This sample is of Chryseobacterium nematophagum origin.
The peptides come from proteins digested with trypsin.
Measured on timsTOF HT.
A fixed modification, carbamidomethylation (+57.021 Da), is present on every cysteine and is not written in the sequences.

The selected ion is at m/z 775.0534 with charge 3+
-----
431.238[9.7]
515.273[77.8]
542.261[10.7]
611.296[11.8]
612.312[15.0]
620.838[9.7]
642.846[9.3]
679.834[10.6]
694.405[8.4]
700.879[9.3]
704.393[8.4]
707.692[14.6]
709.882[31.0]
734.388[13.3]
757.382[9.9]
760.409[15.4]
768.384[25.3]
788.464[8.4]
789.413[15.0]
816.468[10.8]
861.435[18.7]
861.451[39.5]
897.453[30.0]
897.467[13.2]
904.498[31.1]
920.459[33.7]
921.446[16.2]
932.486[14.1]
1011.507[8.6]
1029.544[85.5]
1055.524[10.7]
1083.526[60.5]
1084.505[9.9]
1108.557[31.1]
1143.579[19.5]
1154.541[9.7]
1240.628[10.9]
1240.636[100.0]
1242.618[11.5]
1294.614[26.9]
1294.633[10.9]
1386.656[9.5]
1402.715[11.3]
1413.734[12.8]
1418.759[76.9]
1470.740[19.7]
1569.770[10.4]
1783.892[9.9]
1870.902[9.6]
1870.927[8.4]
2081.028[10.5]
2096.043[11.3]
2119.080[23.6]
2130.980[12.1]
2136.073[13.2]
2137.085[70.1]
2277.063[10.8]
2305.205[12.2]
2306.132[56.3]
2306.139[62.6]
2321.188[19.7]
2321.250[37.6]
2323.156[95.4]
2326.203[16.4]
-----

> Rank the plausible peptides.
1. ADPTKYIMYPNPATETVHFK [99%]

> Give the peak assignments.
1240.636 y11
2323.156 parent
1029.544 y9
515.273 y9 2+
2137.085 y18
1083.526 b9
861.451 y7
920.459 b8
1294.614 b11
2119.080 y18-H2O
1143.579 y10
760.409 y6
612.312 y11-NH3 2+
789.413 b7
932.486 y8
734.388 PTKYIM internal
1055.524 a9
542.261 b9 2+
431.238 y3
1386.656 y12-NH3
Likely co-fragmented peptide: HTHKVDGNPEEILAQNSYNELSQLQTK, 4+, precursor 774.14. Ions: y6 704.393, b13 1470.740, b17 1870.902, b20 2277.063